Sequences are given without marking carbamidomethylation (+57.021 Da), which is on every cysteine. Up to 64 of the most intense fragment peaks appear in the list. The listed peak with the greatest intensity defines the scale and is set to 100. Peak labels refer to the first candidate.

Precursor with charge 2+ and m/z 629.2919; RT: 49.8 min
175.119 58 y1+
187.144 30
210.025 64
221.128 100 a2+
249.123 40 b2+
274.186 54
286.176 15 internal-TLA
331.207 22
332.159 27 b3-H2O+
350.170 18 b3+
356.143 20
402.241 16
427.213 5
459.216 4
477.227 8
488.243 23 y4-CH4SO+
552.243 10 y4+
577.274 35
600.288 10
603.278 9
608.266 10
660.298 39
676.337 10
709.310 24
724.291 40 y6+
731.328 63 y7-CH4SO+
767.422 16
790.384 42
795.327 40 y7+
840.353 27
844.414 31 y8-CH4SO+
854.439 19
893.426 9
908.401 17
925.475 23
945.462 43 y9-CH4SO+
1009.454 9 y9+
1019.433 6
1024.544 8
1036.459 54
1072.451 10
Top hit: TFTLAGDM[+15.9949]ETR (confident, 99%)
Elemental formula: C52H84N14O20S
Theoretical neutral mass: 1256.5707 Da
Explained intensity: 47%
Precursor neutral mass: 1256.569 Da
Residues the ladder does not order: T1-F2, G6-D7, M8-T10

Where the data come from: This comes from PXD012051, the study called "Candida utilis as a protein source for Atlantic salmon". Species of origin: Salmo salar. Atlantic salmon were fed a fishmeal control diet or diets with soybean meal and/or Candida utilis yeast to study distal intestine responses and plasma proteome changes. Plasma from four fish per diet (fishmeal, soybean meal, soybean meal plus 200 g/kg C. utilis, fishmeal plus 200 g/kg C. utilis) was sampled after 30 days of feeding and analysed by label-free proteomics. Sample conditions: material: blood plasma. The peptides result from digestion with trypsin. Acquisition was done on Q Exactive.